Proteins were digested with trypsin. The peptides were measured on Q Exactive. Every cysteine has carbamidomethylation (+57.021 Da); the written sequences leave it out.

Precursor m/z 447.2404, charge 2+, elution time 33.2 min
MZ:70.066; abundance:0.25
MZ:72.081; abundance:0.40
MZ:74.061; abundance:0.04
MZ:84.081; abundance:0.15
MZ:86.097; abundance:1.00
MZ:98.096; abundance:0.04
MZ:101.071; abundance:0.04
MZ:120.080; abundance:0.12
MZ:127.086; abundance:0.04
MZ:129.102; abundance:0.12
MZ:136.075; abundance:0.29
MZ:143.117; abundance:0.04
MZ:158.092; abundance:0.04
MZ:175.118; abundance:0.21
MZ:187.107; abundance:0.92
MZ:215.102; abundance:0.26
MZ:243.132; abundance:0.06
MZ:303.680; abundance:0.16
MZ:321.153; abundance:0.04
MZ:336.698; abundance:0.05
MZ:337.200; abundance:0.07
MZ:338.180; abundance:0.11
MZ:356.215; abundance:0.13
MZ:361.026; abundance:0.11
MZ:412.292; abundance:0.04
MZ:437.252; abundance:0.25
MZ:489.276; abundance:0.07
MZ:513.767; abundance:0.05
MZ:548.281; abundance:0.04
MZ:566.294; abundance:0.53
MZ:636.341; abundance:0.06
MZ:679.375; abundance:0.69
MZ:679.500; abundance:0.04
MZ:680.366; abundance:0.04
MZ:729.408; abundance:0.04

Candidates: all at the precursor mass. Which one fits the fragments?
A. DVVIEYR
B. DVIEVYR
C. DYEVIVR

DVIEVYR, choice B. Ion types: b and y; matched: 4 for A, 6 for B and 1 for C.

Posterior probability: 99%
Peak identities:
- immonium V, 72.08
- immonium L/I, 86.10
- immonium Y, 136.08
- y1-NH3, 158.09
- y1, 175.12
- a2, 187.11
- b2, 215.10
- int. IE, 243.13
- y2-NH3, 321.15
- y2, 338.18
- y3, 437.25
- y4-H2O, 548.28
- y4, 566.29
- y5, 679.38